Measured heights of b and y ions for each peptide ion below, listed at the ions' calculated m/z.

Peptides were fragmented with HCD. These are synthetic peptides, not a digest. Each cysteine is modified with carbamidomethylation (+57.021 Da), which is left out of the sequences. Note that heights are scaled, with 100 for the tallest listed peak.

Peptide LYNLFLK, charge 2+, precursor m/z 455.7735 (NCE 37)
147.113 67 y1
260.197 80 y2
277.155 17 b2
391.198 100 b3
407.265 77 y3
504.282 5 b4
520.349 27 y4
634.392 52 y5
651.350 3 b5
797.456 33 y6

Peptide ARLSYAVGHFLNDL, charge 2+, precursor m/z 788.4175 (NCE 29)
132.102 6 y1
247.129 5 y2
361.172 10 y3
428.262 6 b4
474.256 6 y4
478.259 84 b9(2+)
551.793 83 b10(2+)
591.325 7 b5
608.335 38 b11(2+)
621.324 12 y5
662.362 12 b6
665.357 46 b12(2+)
722.870 100 b13(2+)
758.383 8 y6
761.430 36 b7
815.405 19 y7
818.452 35 b8
955.511 42 b9
1102.579 18 b10
1215.663 6 b11
1348.690 7 y12

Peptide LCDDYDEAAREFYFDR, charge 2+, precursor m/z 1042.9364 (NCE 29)
175.119 77 y1
274.122 9 b2
290.146 4 y2
389.149 2 b3
437.214 7 y3
504.176 6 b4
552.267 2 y8(2+)
587.786 16 y9(2+)
600.278 7 y4
652.307 89 y10(2+)
709.820 6 y11(2+)
747.346 14 y5
782.266 3 b6
791.352 100 y12(2+)
848.866 62 y13(2+)
876.389 6 y6
906.379 12 y14(2+)
986.394 5 y15(2+)
1209.484 4 b10
1303.607 2 y10
1338.527 7 b11
1485.595 3 b12
1648.658 2 b13
1795.727 4 b14
1910.754 24 b15

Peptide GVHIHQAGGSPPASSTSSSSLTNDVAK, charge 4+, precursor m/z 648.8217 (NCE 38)
147.113 100 y1
157.097 46 b2
218.150 71 y2
294.156 36 b3
317.218 13 y3
336.682 10 b6(2+)
407.240 19 b4
429.222 12 b9(2+)
432.245 27 y4
472.738 100 b10(2+)
521.265 60 b11(2+)
544.299 28 b5
546.288 39 y5
569.791 32 b12(2+)
605.302 37 y12(2+)
605.310 37 b13(2+)
647.336 68 y6
648.818 89 y13(2+)
648.826 89 b14(2+)
672.358 20 b6
743.395 19 b7
760.420 20 y7
847.452 46 y8
857.438 22 b9
934.484 32 y9
944.470 49 b10
1021.516 21 y10
1108.548 21 y11

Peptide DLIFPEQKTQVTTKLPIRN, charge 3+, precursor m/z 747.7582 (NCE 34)
133.061 9 y1
229.118 100 b2
289.162 4 y2
306.695 1 y5(2+)
342.202 54 b3
370.742 1 y6(2+)
402.246 3 y3
486.263 2 b8(2+)
489.271 3 b4
499.299 51 y4
612.383 21 y5
635.878 3 y11(2+)
699.925 6 y12(2+)
740.478 9 y6
763.954 10 y13(2+)
828.476 8 y14(2+)
841.525 10 y7
877.002 51 y15(2+)
942.573 22 y8
950.536 19 y16(2+)
1007.078 2 y17(2+)
1041.641 8 y9
1169.700 6 y10
1270.748 11 y11
1398.843 2 y12

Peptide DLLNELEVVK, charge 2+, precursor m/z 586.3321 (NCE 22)
147.113 20 y1
229.118 92 b2
246.181 11 y2
342.202 37 b3
345.250 8 y3
415.735 2 y7(2+)
456.245 7 b4
472.277 50 y8(2+)
474.292 13 y4
528.819 3 y9(2+)
585.288 10 b5
587.376 21 y5
698.372 4 b6
716.419 23 y6
827.415 3 b7
830.462 100 y7
943.546 70 y8
1025.551 8 b9

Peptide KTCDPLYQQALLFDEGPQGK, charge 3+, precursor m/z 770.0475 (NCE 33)
147.113 7 y1
204.134 22 y2
301.634 1 b5(2+)
332.193 2 y3
358.176 4 b6(2+)
390.181 2 b3
429.246 39 y4
439.206 2 y8(2+)
439.707 6 b7(2+)
486.267 57 y5
503.737 12 b8(2+)
505.208 28 b4
567.766 23 b9(2+)
602.260 5 b5
603.285 38 b10(2+)
615.310 42 y6
659.827 4 b11(2+)
715.344 72 b6
730.337 53 y7
877.405 100 y8
878.408 87 b7
990.489 66 y9
1006.466 22 b8
1103.573 30 y10
1134.525 5 b9
1174.610 17 y11
1205.562 16 b10
1318.646 8 b11

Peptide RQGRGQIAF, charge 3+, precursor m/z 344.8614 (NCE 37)
166.086 47 y1
237.123 3 y2
249.648 8 b4(2+)
278.159 27 b5(2+)
285.167 3 b2
342.188 100 b3
398.730 7 b7(2+)
555.311 13 b5
683.370 7 b6
796.454 3 b7

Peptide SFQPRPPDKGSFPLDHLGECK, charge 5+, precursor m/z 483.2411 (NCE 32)
147.113 28 y1
235.108 27 b2
307.143 55 y2
356.843 6 y9(3+)
372.179 27 y6(2+)
429.692 8 y7(2+)
463.230 7 b8(2+)
486.234 13 y8(2+)
493.208 79 y4
496.582 5 y13(3+)
518.940 11 b14(3+)
534.761 100 y9(2+)
599.626 8 y16(3+)
606.292 47 y5
608.295 14 y10(2+)
651.811 7 y11(2+)
680.322 14 y12(2+)
684.011 39 y18(3+)
743.350 16 y6
744.369 15 y13(2+)
858.377 22 y7
971.461 6 y8
1068.514 26 y9

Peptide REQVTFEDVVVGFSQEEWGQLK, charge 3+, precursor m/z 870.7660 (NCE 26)
147.113 22 y1
260.197 11 y2
445.277 25 y4
503.235 32 b8(2+)
552.770 50 y9(2+)
602.304 56 b10(2+)
631.356 17 y5
651.838 11 b11(2+)
654.815 18 y11(2+)
680.349 26 b12(2+)
704.349 17 y12(2+)
760.399 29 y6
797.399 13 b14(2+)
861.428 13 b15(2+)
889.441 30 y7
1005.464 60 b8
1017.500 23 y8
1104.532 100 y9
1203.600 57 b10
1251.600 24 y10
1302.669 42 b11
1308.622 83 y11
1359.690 15 b12
1407.690 27 y12

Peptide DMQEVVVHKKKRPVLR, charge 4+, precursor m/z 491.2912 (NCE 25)
175.119 2 y1
247.075 11 b2
375.133 5 b3
387.928 2 y9(3+)
420.951 2 y10(3+)
448.811 2 y7(2+)
453.974 7 y11(3+)
504.176 2 b4
512.859 2 y8(2+)
530.010 66 y13(3+)
572.697 100 y14(3+)
581.388 3 y9(2+)
616.377 2 y15(3+)
630.922 5 y10(2+)
680.457 5 y11(2+)
729.991 4 y12(2+)

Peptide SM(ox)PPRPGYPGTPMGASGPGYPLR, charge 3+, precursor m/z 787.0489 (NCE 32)
175.119 19 y1
235.075 19 b2
351.700 20 y6(2+)
385.256 37 y3
487.756 11 y10(2+)
500.239 6 b9(2+)
601.803 32 y12(2+)
605.341 9 y5
627.800 9 b12(2+)
702.393 44 y6
729.364 10 y15(2+)
759.415 52 y7
846.447 79 y8
902.419 25 b8
917.484 23 y9
974.505 100 y10
1014.510 8 y20(2+)
1056.493 7 b10
1063.036 72 y21(2+)
1105.546 26 y11
1157.541 29 b11
1202.599 45 y12
1385.634 6 b13

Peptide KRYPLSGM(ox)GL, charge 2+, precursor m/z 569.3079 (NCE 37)
132.102 45 y1
189.123 82 y2
285.203 40 b2
329.705 4 b5(2+)
336.159 23 y3
373.221 5 b6(2+)
393.180 3 y4
401.732 22 b7(2+)
448.267 27 b3
475.250 6 b8(2+)
480.212 6 y5
503.761 7 b9(2+)
545.319 11 b4
658.404 71 b5
690.349 6 y7
745.436 30 b6
802.457 100 b7
853.412 5 y8
949.492 16 b8
1006.514 11 b9
1009.514 3 y9